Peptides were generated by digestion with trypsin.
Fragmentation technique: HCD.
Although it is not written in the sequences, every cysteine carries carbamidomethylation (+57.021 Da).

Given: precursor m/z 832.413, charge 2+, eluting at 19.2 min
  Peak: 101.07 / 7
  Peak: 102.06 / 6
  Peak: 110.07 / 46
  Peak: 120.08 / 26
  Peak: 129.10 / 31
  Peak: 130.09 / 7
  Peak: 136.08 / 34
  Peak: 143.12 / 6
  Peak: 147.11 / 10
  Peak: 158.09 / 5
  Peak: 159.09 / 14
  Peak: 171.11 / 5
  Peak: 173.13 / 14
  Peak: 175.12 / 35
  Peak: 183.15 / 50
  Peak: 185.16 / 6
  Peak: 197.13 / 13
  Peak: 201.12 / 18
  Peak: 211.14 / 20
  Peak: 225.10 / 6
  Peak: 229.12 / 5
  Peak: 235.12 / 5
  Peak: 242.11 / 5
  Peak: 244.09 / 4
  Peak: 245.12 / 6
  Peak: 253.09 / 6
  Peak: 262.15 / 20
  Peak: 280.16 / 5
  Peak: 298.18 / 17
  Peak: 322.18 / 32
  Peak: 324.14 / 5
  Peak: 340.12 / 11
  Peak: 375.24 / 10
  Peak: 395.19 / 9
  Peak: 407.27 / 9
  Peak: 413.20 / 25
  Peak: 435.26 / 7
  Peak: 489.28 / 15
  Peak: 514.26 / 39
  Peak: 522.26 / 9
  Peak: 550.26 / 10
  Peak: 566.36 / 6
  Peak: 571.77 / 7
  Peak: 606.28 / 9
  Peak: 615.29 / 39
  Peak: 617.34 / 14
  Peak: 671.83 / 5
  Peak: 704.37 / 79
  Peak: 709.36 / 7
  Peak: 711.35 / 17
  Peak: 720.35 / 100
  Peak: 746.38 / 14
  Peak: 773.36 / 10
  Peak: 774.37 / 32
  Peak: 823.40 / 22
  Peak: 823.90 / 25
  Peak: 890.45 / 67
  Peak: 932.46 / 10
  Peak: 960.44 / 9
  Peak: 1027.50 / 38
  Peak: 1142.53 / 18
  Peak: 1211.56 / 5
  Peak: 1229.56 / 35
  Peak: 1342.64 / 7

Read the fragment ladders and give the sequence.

The precursor has m/z 832.413 and charge 2+, which gives a neutral mass of 1662.811 Da.

Reading the y ions from the C-terminus, with water plus a proton (19.018) as the start:
y1 175.12: +156.10 = R
y2 262.15: +87.03 = S
y3 375.24: +113.09 = L/I
y4 489.28: +114.04 = N
y5 617.34: +128.06 = Q
y6 704.37: +87.03 = S
y7 890.45: +186.08 = W
y8 1027.50: +137.05 = H
y9 1142.53: +115.03 = D
y10 1229.56: +87.03 = S
y11 1342.64: +113.08 = L/I
From the last y ion to the whole peptide (MH+): 321.18 = a gap, not read here

b series from the N-terminal end, starting value H+ (1.007):
b 322.18: +321.17 = a gap, not read here
b 435.26: +113.08 = L/I
b 774.37: +339.11 = a gap, not read here

These singly charged ions give only part of the sequence: [321.17]LSDHWSQNLSR. L stands for leucine or isoleucine, which have the same mass.

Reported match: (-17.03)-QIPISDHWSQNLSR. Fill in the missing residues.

Gap 321.17 -> (-17.03)-QIP (321.169)
Peptide mass: 1662.811 Da (calculated).

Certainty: very high, 99%
Peak assignments:
imm. Q: 101.07
imm. H: 110.07
y1-NH3: 158.09
imm. W: 159.09
internal IS-CO: 173.13
y1: 175.12
internal IP-CO: 183.15
a2: 197.13
internal IS: 201.12
internal IP: 211.14
internal DH-CO: 225.10
y2-NH3: 245.12
internal DH: 253.09
y2: 262.15
internal PIS-H2O: 280.16
internal PIS: 298.18
b3: 322.18
internal HW: 324.14
internal SDH: 340.12
y3: 375.24
a4: 407.27
internal PISD: 413.20
b4: 435.26
y4: 489.28
y8++: 514.26
internal PISDH: 550.26
y9++: 571.77
y10-H2O++: 606.28
y10++: 615.29
y5: 617.34
y11++: 671.83
y6: 704.37
y12-H2O++: 711.35
y12++: 720.35
a7: 746.38
b7: 774.37
precursor-H2O++: 823.40
precursor-NH3++: 823.90
y7: 890.45
y8: 1027.50
y9: 1142.53
y10-H2O: 1211.56
y10: 1229.56
y11: 1342.64